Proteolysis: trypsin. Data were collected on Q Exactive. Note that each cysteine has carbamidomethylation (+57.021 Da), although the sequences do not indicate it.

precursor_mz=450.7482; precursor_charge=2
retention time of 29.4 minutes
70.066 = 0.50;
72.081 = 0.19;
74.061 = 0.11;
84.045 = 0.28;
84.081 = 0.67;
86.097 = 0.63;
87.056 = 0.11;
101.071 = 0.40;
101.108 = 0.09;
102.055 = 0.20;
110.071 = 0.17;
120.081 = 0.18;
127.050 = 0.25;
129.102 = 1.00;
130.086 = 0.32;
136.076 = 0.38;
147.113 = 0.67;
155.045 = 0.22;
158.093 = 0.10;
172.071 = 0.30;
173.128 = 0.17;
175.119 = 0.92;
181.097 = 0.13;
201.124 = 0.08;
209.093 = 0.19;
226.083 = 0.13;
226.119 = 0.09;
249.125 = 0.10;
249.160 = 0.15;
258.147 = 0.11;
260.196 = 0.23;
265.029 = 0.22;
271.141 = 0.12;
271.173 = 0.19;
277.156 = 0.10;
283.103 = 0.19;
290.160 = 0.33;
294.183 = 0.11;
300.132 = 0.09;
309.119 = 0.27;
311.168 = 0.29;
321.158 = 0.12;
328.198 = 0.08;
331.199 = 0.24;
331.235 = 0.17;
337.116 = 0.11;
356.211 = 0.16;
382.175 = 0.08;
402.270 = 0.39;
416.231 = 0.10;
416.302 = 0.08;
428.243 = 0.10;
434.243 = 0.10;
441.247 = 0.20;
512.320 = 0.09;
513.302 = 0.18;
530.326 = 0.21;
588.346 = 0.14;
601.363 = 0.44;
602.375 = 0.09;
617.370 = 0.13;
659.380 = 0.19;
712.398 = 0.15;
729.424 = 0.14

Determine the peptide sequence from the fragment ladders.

Precursor record: m/z 450.7482 | charge 2+ | neutral mass 899.482 Da.

We read the y series from the C-terminus, starting from water plus a proton (19.018):
y1 147.113: +128.095 = K
y2 260.196: +113.083 = L/I
y3 331.235: +71.039 = A
y4 402.270: +71.035 = A
y5 530.326: +128.056 = Q
y6 601.363: +71.037 = A
y7 729.424: +128.061 = Q
Taking the last y ion from MH+ leaves 171.07 = a gap, perhaps G + N

b ions: N-terminus first, starting mass one proton (1.007):
b2 172.071: +171.064 = a gap, perhaps G + N
b3 300.132: +128.061 = Q

Together the steps give <171.064>QAQAALK, with each open stretch written as its mass. Any L could be I.

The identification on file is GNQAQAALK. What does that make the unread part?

- GN: calculated 171.064, observed 171.064
The peptide's calculated mass is 899.482 Da.

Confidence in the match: high, 99%
Peak assignments: 84.045 = imm(Q-NH3), 84.081 = imm(K-NH3), 86.097 = imm(L/I), 87.056 = imm(N), 101.071 = imm(Q), 101.108 = imm(K), 129.102 = y1-H2O, 130.086 = y1-NH3, 147.113 = y1, 155.045 = b2-NH3, 172.071 = b2, 260.196 = y2, 271.141 = int AQA, 283.103 = b3-NH3, 300.132 = b3, 331.235 = y3, 402.270 = y4, 513.302 = y5-NH3, 530.326 = y5, 601.363 = y6, 712.398 = y7-NH3, 729.424 = y7